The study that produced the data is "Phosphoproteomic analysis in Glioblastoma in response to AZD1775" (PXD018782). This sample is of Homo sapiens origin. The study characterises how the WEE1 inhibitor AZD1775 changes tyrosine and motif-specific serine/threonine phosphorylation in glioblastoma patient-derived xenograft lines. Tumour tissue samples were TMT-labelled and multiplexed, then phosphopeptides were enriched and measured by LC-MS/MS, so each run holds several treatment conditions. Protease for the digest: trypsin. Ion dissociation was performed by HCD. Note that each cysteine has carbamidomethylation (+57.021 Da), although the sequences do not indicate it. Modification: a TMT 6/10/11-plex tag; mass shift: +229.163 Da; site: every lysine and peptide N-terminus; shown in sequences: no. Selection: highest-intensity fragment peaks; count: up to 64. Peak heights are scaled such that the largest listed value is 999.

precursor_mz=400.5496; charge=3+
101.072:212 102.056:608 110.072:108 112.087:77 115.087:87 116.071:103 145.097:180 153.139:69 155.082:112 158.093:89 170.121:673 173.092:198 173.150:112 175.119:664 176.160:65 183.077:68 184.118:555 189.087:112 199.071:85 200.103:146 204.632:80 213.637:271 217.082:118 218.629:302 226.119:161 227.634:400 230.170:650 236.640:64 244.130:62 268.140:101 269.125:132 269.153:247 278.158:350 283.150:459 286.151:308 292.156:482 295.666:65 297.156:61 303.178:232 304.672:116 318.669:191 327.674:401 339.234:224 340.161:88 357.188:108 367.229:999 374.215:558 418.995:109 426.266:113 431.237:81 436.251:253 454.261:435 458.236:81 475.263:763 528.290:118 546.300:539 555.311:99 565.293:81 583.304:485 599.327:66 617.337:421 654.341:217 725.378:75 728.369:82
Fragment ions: 175.119 [y1]; 303.178 [y2]; 374.215 [y3]; 475.263 [y4]; 546.300 [y5]; 617.337 [y6]; 367.229 [b1]; 184.118 [b1^2+]; 454.261 [b2]; 227.634 [b2^2+]; 583.304 [b3]; 292.156 [b3^2+]; 654.341 [b4]; 327.674 [b4^2+]; 725.378 [b5]; 158.093 [y1-NH3]; 286.151 [y2-NH3]; 357.188 [y3-NH3]; 458.236 [y4-NH3]; 528.290 [y5-H2O]; 599.327 [y6-H2O]; 728.369 [y7-H2O]; 436.251 [b2-H2O]; 218.629 [b2-H2O^2+]; 565.293 [b3-H2O]; 283.150 [b3-H2O^2+]; 318.669 [b4-H2O^2+]; 339.234 [a1]; 426.266 [a2]; 555.311 [a3]; 145.097 [int AT-CO]; 155.082 [int AT-H2O]; 173.092 [int AT]; 189.087 [int SE-CO]; 199.071 [int SE-H2O]; 200.103 [int AQ]; 217.082 [int SE]; 226.119 [int AAT-H2O]; 244.130 [int AAT]; 101.072 [immonium Q]; 102.056 [immonium E]; 110.072 [immonium H]; 112.087 [immonium R-NH3]; 230.170 [intact tag]
ID: HSEAATAQR (99%)
Modified residues: only the fixed ones
Molecular formula: C46[13C]4H83N16[15N]O17
Share of listed intensity explained: 81%
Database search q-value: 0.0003
Organism: Homo sapiens
Precursor neutral mass: 1198.627 Da